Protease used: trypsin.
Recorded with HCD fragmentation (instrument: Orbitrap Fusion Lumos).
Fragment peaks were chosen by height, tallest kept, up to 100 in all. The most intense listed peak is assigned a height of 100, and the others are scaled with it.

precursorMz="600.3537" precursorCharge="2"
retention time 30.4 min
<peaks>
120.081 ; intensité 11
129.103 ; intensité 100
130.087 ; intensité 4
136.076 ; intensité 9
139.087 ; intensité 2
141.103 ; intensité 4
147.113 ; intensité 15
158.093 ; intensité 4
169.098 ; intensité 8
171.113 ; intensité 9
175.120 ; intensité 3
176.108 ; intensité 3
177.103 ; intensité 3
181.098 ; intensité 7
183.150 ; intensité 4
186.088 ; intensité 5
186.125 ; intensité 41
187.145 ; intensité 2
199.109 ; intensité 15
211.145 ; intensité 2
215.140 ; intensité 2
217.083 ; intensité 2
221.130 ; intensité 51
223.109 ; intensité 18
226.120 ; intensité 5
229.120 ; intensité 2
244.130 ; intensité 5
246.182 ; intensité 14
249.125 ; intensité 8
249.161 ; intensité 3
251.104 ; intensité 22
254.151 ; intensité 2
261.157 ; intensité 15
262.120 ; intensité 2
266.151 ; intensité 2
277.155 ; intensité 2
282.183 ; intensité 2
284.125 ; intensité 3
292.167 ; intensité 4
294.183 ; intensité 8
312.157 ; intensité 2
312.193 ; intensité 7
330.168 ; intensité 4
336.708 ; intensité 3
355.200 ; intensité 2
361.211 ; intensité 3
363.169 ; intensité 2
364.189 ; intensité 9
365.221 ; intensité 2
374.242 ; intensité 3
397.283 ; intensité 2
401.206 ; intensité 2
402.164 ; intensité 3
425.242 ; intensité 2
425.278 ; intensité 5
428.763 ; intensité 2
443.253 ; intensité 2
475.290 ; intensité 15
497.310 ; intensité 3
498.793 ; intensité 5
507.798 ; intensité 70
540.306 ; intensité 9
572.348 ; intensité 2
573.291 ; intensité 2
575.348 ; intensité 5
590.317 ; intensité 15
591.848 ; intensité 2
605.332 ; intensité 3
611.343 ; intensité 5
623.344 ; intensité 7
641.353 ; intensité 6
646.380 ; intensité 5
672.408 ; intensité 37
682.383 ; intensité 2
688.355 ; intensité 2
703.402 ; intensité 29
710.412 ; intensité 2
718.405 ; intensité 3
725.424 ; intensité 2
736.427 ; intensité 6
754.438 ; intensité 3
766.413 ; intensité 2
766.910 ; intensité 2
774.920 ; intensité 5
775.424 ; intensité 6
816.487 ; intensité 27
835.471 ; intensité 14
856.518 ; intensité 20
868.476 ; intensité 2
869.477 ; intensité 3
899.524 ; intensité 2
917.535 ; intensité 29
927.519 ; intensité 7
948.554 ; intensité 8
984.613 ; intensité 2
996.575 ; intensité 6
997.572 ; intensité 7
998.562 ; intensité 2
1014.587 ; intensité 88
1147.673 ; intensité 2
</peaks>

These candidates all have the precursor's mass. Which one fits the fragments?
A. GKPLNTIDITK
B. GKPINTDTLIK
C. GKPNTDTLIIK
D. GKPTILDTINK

D
Matched b and y ions stand at 6 for A, 6 for B, 5 for C and 14 for D.

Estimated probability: 0.99
Peak labels:
129.103 y1-18
130.087 y1-17
147.113 y1
169.098 b2-17
171.113 internal PT-28
181.098 internal PT-18
186.125 b2
187.145 internal TI-28
199.109 internal PT
215.140 internal TI
217.083 internal DT
229.120 internal LD
244.130 y2-17
249.161 b5^2
261.157 y2
266.151 b3-17
294.183 internal PTI-18
312.157 internal LDT-18
312.193 internal PTI
330.168 internal LDT
374.242 y3
425.278 internal PTIL
443.253 internal TILD
475.290 y4
497.310 b5
498.793 y9-18^2
507.798 y9^2
540.306 internal PTILD
573.291 y5-17
590.317 y5
591.848 precursor-17^2
641.353 internal PTILDT
703.402 y6
725.424 b7
816.487 y7
899.524 y8-18
917.535 y8
996.575 y9-18
997.572 y9-18 M+1
1014.587 y9